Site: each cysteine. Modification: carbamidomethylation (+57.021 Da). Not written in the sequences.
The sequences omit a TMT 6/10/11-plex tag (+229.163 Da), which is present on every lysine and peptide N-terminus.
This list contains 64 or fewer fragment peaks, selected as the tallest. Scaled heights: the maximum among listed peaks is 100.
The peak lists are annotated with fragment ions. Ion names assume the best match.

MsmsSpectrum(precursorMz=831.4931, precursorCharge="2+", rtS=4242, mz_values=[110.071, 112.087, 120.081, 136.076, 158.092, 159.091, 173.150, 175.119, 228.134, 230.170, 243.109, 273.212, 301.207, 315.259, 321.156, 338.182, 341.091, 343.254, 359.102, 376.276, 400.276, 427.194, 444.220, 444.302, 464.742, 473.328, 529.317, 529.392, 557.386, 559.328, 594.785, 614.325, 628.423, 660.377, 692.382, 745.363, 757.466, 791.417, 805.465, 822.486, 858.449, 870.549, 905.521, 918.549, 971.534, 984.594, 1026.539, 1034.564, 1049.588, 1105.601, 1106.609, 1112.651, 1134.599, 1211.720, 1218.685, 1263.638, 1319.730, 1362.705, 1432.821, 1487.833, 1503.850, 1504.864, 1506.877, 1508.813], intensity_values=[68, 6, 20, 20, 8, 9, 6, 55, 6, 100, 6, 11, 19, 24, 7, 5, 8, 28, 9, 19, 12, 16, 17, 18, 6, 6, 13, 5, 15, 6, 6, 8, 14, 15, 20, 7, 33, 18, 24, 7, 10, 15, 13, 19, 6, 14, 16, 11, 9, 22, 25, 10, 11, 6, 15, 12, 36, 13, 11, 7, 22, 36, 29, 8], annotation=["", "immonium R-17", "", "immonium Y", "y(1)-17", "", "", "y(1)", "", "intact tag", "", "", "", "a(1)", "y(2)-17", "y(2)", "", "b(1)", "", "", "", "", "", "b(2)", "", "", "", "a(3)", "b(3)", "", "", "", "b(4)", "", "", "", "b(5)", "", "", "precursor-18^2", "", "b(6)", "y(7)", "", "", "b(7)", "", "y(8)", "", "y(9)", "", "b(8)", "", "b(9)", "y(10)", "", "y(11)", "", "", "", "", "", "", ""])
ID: LTLAELNQVLYR - 99%
Modifications: only the fixed ones
Theoretical neutral mass: 1660.9715 Da
Precursor error: +0.1 ppm
Matched intensity: 45%
Source protein: Glycogen debranching enzyme (Agl, F8VPN4)
Location: 899-910
Observed mass: 1660.972 Da
Order not shown by the fragments: none
Probable second peptide in the scan: AVEYLLMGIPGDR (2+, m/z 831.96): b(2) 400.276, y(4) 444.220, b(3) 529.317, y(6) 614.325, b(4) 692.382, y(7) 745.363, b(5) 805.465, y(8) 858.449, b(6) 918.549, y(9) 971.534, b(7) 1049.588, b(8) 1106.609, y(10) 1134.599, y(11) 1263.638, y(12) 1362.705

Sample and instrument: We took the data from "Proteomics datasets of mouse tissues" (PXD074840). The sample under study is from Mus musculus. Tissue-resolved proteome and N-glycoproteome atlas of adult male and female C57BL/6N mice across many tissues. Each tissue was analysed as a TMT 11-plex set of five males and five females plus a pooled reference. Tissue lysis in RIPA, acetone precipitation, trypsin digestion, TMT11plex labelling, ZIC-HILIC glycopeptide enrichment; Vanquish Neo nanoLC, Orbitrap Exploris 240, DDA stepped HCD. Conditions of this sample: strain: C57BL/6N; sex: male and female mixed in TMT set. Proteolytic enzyme: trypsin. Acquisition: HCD on Orbitrap Exploris 240.